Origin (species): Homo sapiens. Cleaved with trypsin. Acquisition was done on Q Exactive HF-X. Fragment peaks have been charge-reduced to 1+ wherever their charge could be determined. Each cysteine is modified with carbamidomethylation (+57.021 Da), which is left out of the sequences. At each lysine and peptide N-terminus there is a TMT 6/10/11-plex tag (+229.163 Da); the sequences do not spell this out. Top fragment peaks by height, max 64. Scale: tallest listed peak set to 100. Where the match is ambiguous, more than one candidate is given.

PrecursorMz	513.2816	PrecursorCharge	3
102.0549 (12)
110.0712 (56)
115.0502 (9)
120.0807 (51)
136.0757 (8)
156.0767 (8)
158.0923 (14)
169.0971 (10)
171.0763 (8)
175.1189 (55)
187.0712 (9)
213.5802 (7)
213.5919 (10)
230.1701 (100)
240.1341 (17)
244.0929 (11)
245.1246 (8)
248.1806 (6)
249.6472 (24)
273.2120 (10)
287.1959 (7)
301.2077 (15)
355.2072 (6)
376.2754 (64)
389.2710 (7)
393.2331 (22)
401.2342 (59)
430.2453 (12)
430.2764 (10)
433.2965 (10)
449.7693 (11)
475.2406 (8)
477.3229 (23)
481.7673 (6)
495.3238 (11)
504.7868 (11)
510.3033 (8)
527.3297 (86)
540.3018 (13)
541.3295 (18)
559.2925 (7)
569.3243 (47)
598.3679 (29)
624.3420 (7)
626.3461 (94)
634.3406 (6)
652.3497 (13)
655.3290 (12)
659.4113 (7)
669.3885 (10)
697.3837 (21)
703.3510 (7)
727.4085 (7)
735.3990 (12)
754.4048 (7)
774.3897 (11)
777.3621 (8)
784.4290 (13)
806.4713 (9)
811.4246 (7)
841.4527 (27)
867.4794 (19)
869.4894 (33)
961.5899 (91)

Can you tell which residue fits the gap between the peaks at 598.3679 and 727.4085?
Observed 129.0406, residue mass 129.0426, matched to glutamate (E).

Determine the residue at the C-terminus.
Residue: arginine (R).

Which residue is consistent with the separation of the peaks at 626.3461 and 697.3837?
Delta = 71.0376; match: alanine (A) (residue mass 71.0371).

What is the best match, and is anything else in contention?
GGGPAGAGGEAPAALR
Confidence: secure
Alternative assignments: none

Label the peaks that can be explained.
m/z 175.1189: y1
m/z 430.2764: y4
m/z 527.3297: y5
m/z 598.3679: y6
m/z 727.4085: y7
m/z 784.4290: y8
m/z 841.4527: y9
m/z 401.2342: b3
m/z 569.3243: b5
m/z 626.3461: b6
m/z 697.3837: b7
m/z 754.4048: b8
m/z 811.4246: b9
m/z 158.0923: y1-NH3
m/z 510.3033: y5-NH3
m/z 355.2072: y7-H2O++
m/z 541.3295: a5
m/z 669.3885: a7
m/z 240.1341: int. APA
m/z 244.0929: int. GGE
m/z 102.0549: immonium E
m/z 230.1701: intact tag